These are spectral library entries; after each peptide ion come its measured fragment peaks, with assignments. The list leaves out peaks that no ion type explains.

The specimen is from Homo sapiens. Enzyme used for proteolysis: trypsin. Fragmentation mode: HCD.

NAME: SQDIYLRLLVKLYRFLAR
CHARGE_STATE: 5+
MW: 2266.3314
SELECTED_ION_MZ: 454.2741
peak 608.712 100.00 y14+++
peak 86.096 59.18 Imm-L/I
peak 60.045 43.07 a1
peak 554.356 34.64 y13+++
peak 136.075 17.64 Imm-Y
peak 469.781 16.60 y7++
peak 72.081 15.97 Imm-V
peak 583.360 12.85 y9++
peak 413.237 12.32 y6++
peak 533.828 11.00 y8++
peak 84.081 10.74 Imm-K-NH3
peak 516.998 7.02 y12+++ isotope
peak 120.080 6.68 Imm-F
peak 646.404 5.81 y15+++
peak 516.663 5.80 y12+++
peak 216.097 5.13 b2
peak 84.044 4.16 Imm-Q-NH3
peak 175.118 3.71 y1
peak 433.249 3.59 int(YLR)
END
Posterior probability: 99%